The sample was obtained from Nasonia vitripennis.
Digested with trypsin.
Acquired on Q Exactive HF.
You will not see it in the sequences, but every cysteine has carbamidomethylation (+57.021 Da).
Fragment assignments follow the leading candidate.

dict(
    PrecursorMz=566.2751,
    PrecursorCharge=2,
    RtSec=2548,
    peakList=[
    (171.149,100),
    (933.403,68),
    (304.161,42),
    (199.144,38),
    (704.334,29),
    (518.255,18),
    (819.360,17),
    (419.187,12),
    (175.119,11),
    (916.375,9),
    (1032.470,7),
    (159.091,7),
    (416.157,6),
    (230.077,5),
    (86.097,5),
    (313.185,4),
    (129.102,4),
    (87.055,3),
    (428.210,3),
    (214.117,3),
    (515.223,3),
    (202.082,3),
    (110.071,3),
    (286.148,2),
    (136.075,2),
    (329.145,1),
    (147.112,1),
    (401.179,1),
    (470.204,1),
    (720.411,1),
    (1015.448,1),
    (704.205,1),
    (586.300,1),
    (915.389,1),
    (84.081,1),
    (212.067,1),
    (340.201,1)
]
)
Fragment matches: y1 +R at 175.119, y2 +E at 304.161, y3 +D at 419.187, y4 +V at 518.255, y5 +W at 704.334, y6 +D at 819.360, y7 +N at 933.403, y8 +V at 1032.470, b2 +VV at 199.144, b3 +N at 313.185, b4 +D at 428.210, y2-H2O at 286.148, y3-H2O at 401.179, y7-H2O at 915.389, y7-NH3 at 916.375, y8-NH3 at 1015.448, a2 at 171.149, internal ND-CO at 202.082, internal VN at 214.117, internal ND at 230.077, internal VND at 329.145, internal NDW at 416.157, internal VNDW at 515.223, Imm-N at 87.055, Imm-W at 159.091
Candidates: {"VVNDWVDER": "99%"}
Theoretical neutral mass: 1130.5356 Da | Explained intensity: 95% | Backbone bonds with an ion: 8 of 8 | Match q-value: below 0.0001 | Observed mass: 1130.536 Da